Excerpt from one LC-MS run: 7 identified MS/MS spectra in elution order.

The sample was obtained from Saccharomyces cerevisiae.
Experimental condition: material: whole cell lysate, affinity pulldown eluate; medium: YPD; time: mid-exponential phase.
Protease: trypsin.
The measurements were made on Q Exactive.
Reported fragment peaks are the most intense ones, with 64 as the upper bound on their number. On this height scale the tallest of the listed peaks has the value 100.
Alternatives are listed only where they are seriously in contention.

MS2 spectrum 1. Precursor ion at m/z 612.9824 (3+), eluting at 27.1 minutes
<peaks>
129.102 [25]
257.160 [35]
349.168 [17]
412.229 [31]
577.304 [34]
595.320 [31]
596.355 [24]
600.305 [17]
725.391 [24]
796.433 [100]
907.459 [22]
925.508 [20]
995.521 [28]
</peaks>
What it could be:
- KQQTNNQAQAEALHQK (probable)
Observed mass: 1835.925 Da
Order not fixed by the main ion series: K1-Q2, Q3-N5, N6-Q7, A8-Q9, A12-L13, H14-K16
Peaks accounted for:
<peaks>
129.102 [25] <y(1)-H2O>
257.160 [35] <b(2)>
349.168 [17] <b(6)-NH3^2>
412.229 [31] <y(3)>
577.304 [34] <?>
595.320 [31] <?>
596.355 [24] <y(5)>
600.305 [17] <b(5)>
725.391 [24] <y(6)>
796.433 [100] <y(7)>
907.459 [22] <y(8)-NH3>
925.508 [20] <?>
995.521 [28] <y(9)>
</peaks>

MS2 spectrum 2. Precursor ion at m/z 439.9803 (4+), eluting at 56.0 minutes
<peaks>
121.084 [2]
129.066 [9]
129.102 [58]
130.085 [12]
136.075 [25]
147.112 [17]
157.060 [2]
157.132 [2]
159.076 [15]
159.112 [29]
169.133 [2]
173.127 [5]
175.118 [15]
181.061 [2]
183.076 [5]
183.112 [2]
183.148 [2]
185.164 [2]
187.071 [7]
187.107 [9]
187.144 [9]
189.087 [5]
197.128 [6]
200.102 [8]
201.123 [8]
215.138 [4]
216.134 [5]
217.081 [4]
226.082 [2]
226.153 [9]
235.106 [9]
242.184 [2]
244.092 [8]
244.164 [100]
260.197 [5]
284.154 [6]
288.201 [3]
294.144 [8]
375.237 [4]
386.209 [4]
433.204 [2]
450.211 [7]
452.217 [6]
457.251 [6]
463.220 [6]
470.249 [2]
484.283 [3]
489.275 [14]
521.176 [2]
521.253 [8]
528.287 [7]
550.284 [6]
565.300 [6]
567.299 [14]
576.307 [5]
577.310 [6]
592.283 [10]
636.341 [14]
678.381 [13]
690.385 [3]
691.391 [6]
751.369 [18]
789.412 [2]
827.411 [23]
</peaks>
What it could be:
- ENLSTLGSKPYPGHTR (probable)
Observed mass: 1755.892 Da
Order not fixed by the main ion series: E1-N2, L3-L6, G7-K9, P10-Y11, G13-T15
Peaks accounted for:
<peaks>
121.084 [2] <?>
129.066 [9] <?>
129.102 [58] <?>
130.085 [12] <?>
136.075 [25] <immonium Y>
147.112 [17] <?>
157.060 [2] <?>
157.132 [2] <?>
159.076 [15] <?>
159.112 [29] <?>
169.133 [2] <?>
173.127 [5] <?>
175.118 [15] <y(1)>
181.061 [2] <?>
183.076 [5] <?>
183.112 [2] <?>
183.148 [2] <?>
185.164 [2] <?>
187.071 [7] <?>
187.107 [9] <?>
187.144 [9] <?>
189.087 [5] <?>
197.128 [6] <?>
200.102 [8] <?>
201.123 [8] <?>
215.138 [4] <?>
216.134 [5] <?>
217.081 [4] <?>
226.082 [2] <b(2)-H2O>
226.153 [9] <?>
235.106 [9] <?>
242.184 [2] <?>
244.092 [8] <b(2)>
244.164 [100] <?>
260.197 [5] <?>
284.154 [6] <y(5)^2>
288.201 [3] <?>
294.144 [8] <?>
375.237 [4] <?>
386.209 [4] <?>
433.204 [2] <?>
450.211 [7] <?>
452.217 [6] <?>
457.251 [6] <?>
463.220 [6] <?>
470.249 [2] <y(4)>
484.283 [3] <?>
489.275 [14] <?>
521.176 [2] <?>
521.253 [8] <?>
528.287 [7] <?>
550.284 [6] <y(10)^2>
565.300 [6] <?>
567.299 [14] <y(5)>
576.307 [5] <?>
577.310 [6] <?>
592.283 [10] <?>
636.341 [14] <?>
678.381 [13] <?>
690.385 [3] <?>
691.391 [6] <?>
751.369 [18] <?>
789.412 [2] <?>
827.411 [23] <y(7)>
</peaks>

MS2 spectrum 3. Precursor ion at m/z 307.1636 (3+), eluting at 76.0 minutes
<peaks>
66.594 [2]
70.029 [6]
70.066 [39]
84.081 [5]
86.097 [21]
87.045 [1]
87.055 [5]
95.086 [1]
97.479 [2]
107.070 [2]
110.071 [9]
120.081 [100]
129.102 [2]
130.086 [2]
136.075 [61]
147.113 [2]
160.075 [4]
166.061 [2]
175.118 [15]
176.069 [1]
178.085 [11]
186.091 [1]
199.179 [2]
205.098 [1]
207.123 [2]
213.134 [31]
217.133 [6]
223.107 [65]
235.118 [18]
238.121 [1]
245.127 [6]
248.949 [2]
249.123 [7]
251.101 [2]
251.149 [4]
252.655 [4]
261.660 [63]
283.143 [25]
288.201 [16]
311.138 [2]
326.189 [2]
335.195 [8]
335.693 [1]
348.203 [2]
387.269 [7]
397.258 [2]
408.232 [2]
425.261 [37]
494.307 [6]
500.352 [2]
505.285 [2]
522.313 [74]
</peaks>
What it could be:
- SYFPHLR (secure)
Observed mass: 918.469 Da
Order not fixed by the main ion series: S1-Y2
Peaks accounted for:
<peaks>
66.594 [2] <?>
70.029 [6] <?>
70.066 [39] <immonium P>
84.081 [5] <?>
86.097 [21] <immonium L/I>
87.045 [1] <?>
87.055 [5] <?>
95.086 [1] <?>
97.479 [2] <?>
107.070 [2] <?>
110.071 [9] <immonium H>
120.081 [100] <immonium F>
129.102 [2] <?>
130.086 [2] <?>
136.075 [61] <immonium Y>
147.113 [2] <?>
160.075 [4] <?>
166.061 [2] <?>
175.118 [15] <y(1)>
176.069 [1] <?>
178.085 [11] <?>
186.091 [1] <?>
199.179 [2] <?>
205.098 [1] <?>
207.123 [2] <int(PH-CO)>
213.134 [31] <y(3)^2>
217.133 [6] <int(FP-CO)>
223.107 [65] <a(2)>
235.118 [18] <int(PH)>
238.121 [1] <?>
245.127 [6] <int(FP)>
248.949 [2] <?>
249.123 [7] <?>
251.101 [2] <b(2)>
251.149 [4] <int(HL)>
252.655 [4] <?>
261.660 [63] <y(4)^2>
283.143 [25] <int(YF-CO)>
288.201 [16] <y(2)>
311.138 [2] <int(YF)>
326.189 [2] <?>
335.195 [8] <y(5)^2>
335.693 [1] <?>
348.203 [2] <int(PHL)>
387.269 [7] <?>
397.258 [2] <?>
408.232 [2] <y(3)-NH3>
425.261 [37] <y(3)>
494.307 [6] <?>
500.352 [2] <?>
505.285 [2] <y(4)-NH3>
522.313 [74] <y(4)>
</peaks>

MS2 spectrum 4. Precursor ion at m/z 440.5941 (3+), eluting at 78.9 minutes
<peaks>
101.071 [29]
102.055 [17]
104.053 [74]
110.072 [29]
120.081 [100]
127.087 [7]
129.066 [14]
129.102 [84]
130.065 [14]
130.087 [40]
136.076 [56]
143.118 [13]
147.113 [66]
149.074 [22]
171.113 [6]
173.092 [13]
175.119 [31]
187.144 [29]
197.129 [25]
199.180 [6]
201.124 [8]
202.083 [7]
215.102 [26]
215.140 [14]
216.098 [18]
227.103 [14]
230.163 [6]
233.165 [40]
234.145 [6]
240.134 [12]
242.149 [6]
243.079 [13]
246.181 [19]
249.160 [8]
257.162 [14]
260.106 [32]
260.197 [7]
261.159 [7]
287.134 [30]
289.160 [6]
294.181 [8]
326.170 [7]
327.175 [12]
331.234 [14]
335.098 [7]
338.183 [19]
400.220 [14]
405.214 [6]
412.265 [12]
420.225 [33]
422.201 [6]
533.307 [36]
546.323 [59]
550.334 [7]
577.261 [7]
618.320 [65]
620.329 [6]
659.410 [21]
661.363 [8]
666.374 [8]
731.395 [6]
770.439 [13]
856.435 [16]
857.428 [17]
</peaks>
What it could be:
- KQYLQISQAIK (secure)
Observed mass: 1318.760 Da
Order not fixed by the main ion series: K1-Q2, S7-Q8
Peaks accounted for:
<peaks>
101.071 [29] <immonium Q>
102.055 [17] <?>
104.053 [74] <?>
110.072 [29] <?>
120.081 [100] <b(2)-H2O^2>
127.087 [7] <?>
129.066 [14] <?>
129.102 [84] <y(1)-H2O>
130.065 [14] <?>
130.087 [40] <y(1)-NH3>
136.076 [56] <immonium Y>
143.118 [13] <?>
147.113 [66] <y(1)>
149.074 [22] <?>
171.113 [6] <?>
173.092 [13] <?>
175.119 [31] <?>
187.144 [29] <?>
197.129 [25] <?>
199.180 [6] <?>
201.124 [8] <?>
202.083 [7] <?>
215.102 [26] <?>
215.140 [14] <?>
216.098 [18] <?>
227.103 [14] <?>
230.163 [6] <?>
233.165 [40] <?>
234.145 [6] <?>
240.134 [12] <b(2)-NH3>
242.149 [6] <?>
243.079 [13] <?>
246.181 [19] <?>
249.160 [8] <?>
257.162 [14] <b(2)>
260.106 [32] <?>
260.197 [7] <y(2)>
261.159 [7] <?>
287.134 [30] <int(SQA)>
289.160 [6] <?>
294.181 [8] <?>
326.170 [7] <?>
327.175 [12] <?>
331.234 [14] <y(3)>
335.098 [7] <?>
338.183 [19] <?>
400.220 [14] <int(ISQA)>
405.214 [6] <int(QYL)>
412.265 [12] <?>
420.225 [33] <b(3)>
422.201 [6] <?>
533.307 [36] <b(4)>
546.323 [59] <y(5)>
550.334 [7] <?>
577.261 [7] <?>
618.320 [65] <?>
620.329 [6] <?>
659.410 [21] <y(6)>
661.363 [8] <b(5)>
666.374 [8] <?>
731.395 [6] <?>
770.439 [13] <y(7)-NH3>
856.435 [16] <?>
857.428 [17] <?>
</peaks>

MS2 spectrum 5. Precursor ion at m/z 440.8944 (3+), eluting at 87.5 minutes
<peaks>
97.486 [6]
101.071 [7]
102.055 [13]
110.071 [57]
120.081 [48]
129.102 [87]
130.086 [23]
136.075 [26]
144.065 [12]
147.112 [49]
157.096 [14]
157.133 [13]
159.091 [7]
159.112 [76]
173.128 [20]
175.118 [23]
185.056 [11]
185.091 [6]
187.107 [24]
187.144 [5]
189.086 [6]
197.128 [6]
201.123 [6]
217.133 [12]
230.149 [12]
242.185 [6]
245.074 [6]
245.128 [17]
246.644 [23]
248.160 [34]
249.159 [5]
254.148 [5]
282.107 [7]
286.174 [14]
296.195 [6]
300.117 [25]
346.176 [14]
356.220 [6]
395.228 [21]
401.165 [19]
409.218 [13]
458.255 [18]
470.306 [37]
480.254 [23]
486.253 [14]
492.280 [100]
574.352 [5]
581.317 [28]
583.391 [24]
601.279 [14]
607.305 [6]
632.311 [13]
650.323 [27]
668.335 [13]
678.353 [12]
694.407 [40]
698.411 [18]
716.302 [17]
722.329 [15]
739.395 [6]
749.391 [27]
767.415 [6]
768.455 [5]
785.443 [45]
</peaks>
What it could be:
- IKDEIDDPFTK (secure)
Observed mass: 1319.661 Da
Order not fixed by the main ion series: I1-K2, D3-E4
Peaks accounted for:
<peaks>
97.486 [6] <?>
101.071 [7] <?>
102.055 [13] <immonium E>
110.071 [57] <?>
120.081 [48] <immonium F>
129.102 [87] <y(1)-H2O>
130.086 [23] <y(1)-NH3>
136.075 [26] <?>
144.065 [12] <?>
147.112 [49] <y(1)>
157.096 [14] <?>
157.133 [13] <?>
159.091 [7] <?>
159.112 [76] <?>
173.128 [20] <?>
175.118 [23] <?>
185.056 [11] <?>
185.091 [6] <?>
187.107 [24] <?>
187.144 [5] <?>
189.086 [6] <?>
197.128 [6] <?>
201.123 [6] <?>
217.133 [12] <?>
230.149 [12] <y(2)-H2O>
242.185 [6] <b(2)>
245.074 [6] <?>
245.128 [17] <?>
246.644 [23] <y(4)^2>
248.160 [34] <y(2)>
249.159 [5] <?>
254.148 [5] <?>
282.107 [7] <?>
286.174 [14] <?>
296.195 [6] <?>
300.117 [25] <?>
346.176 [14] <int(PFT)>
356.220 [6] <?>
395.228 [21] <y(3)>
401.165 [19] <?>
409.218 [13] <?>
458.255 [18] <a(4)>
470.306 [37] <?>
480.254 [23] <?>
486.253 [14] <b(4)>
492.280 [100] <y(4)>
574.352 [5] <?>
581.317 [28] <?>
583.391 [24] <?>
601.279 [14] <?>
607.305 [6] <y(5)>
632.311 [13] <?>
650.323 [27] <?>
668.335 [13] <?>
678.353 [12] <?>
694.407 [40] <?>
698.411 [18] <?>
716.302 [17] <?>
722.329 [15] <y(6)>
739.395 [6] <?>
749.391 [27] <?>
767.415 [6] <?>
768.455 [5] <?>
785.443 [45] <?>
</peaks>

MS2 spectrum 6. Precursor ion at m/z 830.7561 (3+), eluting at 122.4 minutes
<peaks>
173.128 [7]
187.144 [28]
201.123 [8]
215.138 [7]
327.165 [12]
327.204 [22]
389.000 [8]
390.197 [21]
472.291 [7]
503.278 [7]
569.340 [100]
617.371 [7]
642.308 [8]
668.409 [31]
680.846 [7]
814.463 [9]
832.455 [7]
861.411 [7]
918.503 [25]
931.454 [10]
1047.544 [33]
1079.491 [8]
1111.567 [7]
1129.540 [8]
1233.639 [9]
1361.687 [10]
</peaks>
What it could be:
- EKENPYVAPTQSVESYVPPSLR (probable)
Observed mass: 2489.246 Da
Order not fixed by the main ion series: E1-A8, P9-T10, S12-V13, S15-Y16, P19-R22
Peaks accounted for:
<peaks>
173.128 [7] <int(SL-CO)>
187.144 [28] <?>
201.123 [8] <int(SL)>
215.138 [7] <?>
327.165 [12] <int(PTQ)>
327.204 [22] <?>
389.000 [8] <?>
390.197 [21] <?>
472.291 [7] <y(4)>
503.278 [7] <?>
569.340 [100] <y(5)>
617.371 [7] <?>
642.308 [8] <int(PTQSVE)>
668.409 [31] <y(6)>
680.846 [7] <?>
814.463 [9] <?>
832.455 [7] <?>
861.411 [7] <?>
918.503 [25] <y(8)>
931.454 [10] <b(8)>
1047.544 [33] <y(9)>
1079.491 [8] <?>
1111.567 [7] <?>
1129.540 [8] <b(10)>
1233.639 [9] <y(11)>
1361.687 [10] <y(12)>
</peaks>

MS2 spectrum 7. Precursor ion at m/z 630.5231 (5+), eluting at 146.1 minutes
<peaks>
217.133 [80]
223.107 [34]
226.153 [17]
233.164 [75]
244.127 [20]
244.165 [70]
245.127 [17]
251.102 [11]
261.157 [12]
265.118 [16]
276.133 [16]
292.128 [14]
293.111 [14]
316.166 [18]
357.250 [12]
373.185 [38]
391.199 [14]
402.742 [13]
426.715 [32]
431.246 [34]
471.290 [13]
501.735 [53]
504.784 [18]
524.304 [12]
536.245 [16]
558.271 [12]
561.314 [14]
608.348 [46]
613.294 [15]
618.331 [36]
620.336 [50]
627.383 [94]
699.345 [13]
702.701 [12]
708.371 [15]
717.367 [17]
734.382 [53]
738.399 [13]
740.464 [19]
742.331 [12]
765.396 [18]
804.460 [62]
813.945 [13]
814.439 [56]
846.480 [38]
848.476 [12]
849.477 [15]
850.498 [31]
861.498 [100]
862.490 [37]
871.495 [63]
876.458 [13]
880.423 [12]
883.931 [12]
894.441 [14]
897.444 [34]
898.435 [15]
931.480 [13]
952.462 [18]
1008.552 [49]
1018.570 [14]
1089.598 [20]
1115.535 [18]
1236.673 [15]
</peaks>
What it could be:
- LKYQNSYEPFQYLHTDIFGPVHNLPK (probable)
Observed mass: 3147.579 Da
Order not fixed by the main ion series: L1-S6, P9-T15, D16-I17, P20-V21, P25-K26
Peaks accounted for:
<peaks>
217.133 [80] <?>
223.107 [34] <?>
226.153 [17] <y(2)-H2O>
233.164 [75] <?>
244.127 [20] <?>
244.165 [70] <y(2)>
245.127 [17] <?>
251.102 [11] <?>
261.157 [12] <?>
265.118 [16] <?>
276.133 [16] <?>
292.128 [14] <?>
293.111 [14] <?>
316.166 [18] <?>
357.250 [12] <y(3)>
373.185 [38] <int(PFQ)>
391.199 [14] <?>
402.742 [13] <y(7)^2>
426.715 [32] <?>
431.246 [34] <y(8)^2>
471.290 [13] <y(4)>
501.735 [53] <?>
504.784 [18] <y(9)^2>
524.304 [12] <?>
536.245 [16] <int(PFQY)>
558.271 [12] <?>
561.314 [14] <int(PVHNL)>
608.348 [46] <y(5)>
613.294 [15] <?>
618.331 [36] <?>
620.336 [50] <?>
627.383 [94] <?>
699.345 [13] <?>
702.701 [12] <?>
708.371 [15] <y(18)^3>
717.367 [17] <?>
734.382 [53] <b(6)>
738.399 [13] <?>
740.464 [19] <?>
742.331 [12] <?>
765.396 [18] <?>
804.460 [62] <y(7)>
813.945 [13] <?>
814.439 [56] <?>
846.480 [38] <?>
848.476 [12] <?>
849.477 [15] <?>
850.498 [31] <?>
861.498 [100] <y(8)>
862.490 [37] <?>
871.495 [63] <?>
876.458 [13] <?>
880.423 [12] <b(7)-NH3>
883.931 [12] <?>
894.441 [14] <?>
897.444 [34] <b(7)>
898.435 [15] <?>
931.480 [13] <y(16)-NH3^2>
952.462 [18] <?>
1008.552 [49] <y(9)>
1018.570 [14] <?>
1089.598 [20] <?>
1115.535 [18] <?>
1236.673 [15] <y(11)>
</peaks>